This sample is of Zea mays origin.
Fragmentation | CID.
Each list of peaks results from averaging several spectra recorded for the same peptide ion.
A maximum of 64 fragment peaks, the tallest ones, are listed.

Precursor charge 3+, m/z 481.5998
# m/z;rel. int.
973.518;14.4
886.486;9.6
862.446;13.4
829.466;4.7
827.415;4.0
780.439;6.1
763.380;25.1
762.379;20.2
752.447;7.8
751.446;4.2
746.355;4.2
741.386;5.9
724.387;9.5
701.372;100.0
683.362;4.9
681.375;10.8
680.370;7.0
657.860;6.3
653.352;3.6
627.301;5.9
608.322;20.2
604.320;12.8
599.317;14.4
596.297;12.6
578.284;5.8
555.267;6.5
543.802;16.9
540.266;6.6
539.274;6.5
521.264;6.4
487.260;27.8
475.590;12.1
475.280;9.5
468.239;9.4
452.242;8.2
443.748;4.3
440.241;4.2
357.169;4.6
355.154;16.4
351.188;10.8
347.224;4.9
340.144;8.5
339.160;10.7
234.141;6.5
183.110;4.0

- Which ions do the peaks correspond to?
  234.141: y2, 347.224: y3, 475.280: y4, 604.320: y5, 701.372: y6, 351.188: y6++, 829.466: y7, 886.486: y8, 443.748: y8++, 973.518: y9, 487.260: y9++, 543.802: y10++, 608.322: y11++, 657.860: y12++, 357.169: b3, 683.362: y6-H2O, 599.317: y11-H2O++, 339.160: b3-H2O, 340.144: b3-NH3, 452.242: b4-H2O, 539.274: b5-H2O, 596.297: b6-H2O, 724.387: b7-H2O, 475.590: precursor-H2O+++, 355.154: internal PEQ, 468.239: internal PEQI, 555.267: internal PEQIS

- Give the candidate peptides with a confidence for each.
  QVELSGKPEQISK
Estimated confidence: near certain
Close rivals: n/a

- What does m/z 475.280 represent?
  The peak at m/z 475.280 comes from y4, that is, the last 4 residues (QISK), charge 1+.

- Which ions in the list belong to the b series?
  b3.

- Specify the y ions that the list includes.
  y2, y3, y4, y5, y6, y7, y8, y9, y10, y11 and y12.